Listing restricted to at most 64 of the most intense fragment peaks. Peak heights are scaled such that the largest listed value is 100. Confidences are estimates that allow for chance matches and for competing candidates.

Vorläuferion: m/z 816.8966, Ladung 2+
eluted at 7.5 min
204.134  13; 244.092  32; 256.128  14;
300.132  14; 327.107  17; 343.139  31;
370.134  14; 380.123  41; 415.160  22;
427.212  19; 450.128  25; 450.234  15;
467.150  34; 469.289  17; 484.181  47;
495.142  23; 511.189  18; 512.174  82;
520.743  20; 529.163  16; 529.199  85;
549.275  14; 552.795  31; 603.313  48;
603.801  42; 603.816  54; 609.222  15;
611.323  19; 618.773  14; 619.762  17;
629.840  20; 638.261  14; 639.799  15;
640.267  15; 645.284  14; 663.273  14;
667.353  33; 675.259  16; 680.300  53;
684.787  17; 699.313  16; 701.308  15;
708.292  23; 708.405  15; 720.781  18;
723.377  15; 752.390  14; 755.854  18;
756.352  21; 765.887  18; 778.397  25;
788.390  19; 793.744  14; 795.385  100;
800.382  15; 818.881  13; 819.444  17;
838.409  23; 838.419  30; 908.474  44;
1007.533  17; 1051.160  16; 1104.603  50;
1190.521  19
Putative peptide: DANNNPVIESDFIGK (fairly confident, 90%)
Formula: C70H109N19O26 | Precursor error: -0.3 ppm | Explained intensity: 35% | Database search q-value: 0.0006 | Protein match: Lipoprotein (Cthe_1098, A3DEF1) | Protein's organism: Acetivibrio thermocellus | Residues the ladder does not order: D1-N4, E9-I13, G14-K15
Peaks accounted for:
204.134: y2
795.385: y7
908.474: y8
1007.533: y9
1104.603: y10
552.795: y10 2+
415.160: b4
529.199: b5
838.409: b8
511.189: b5-H2O
512.174: b5-NH3
609.222: b6-NH3
708.292: b7-NH3
300.132: internal ANN
343.139: internal NNN

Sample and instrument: Species sampled: Acetivibrio thermocellus DSM 2360. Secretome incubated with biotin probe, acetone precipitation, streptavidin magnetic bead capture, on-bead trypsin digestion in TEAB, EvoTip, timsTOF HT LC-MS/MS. Recorded for this sample: strain: DSM 2360; material: secretome; medium: MTC medium with cellobiose. Digestion of the proteins employed trypsin. Mass spectrometer: timsTOF HT.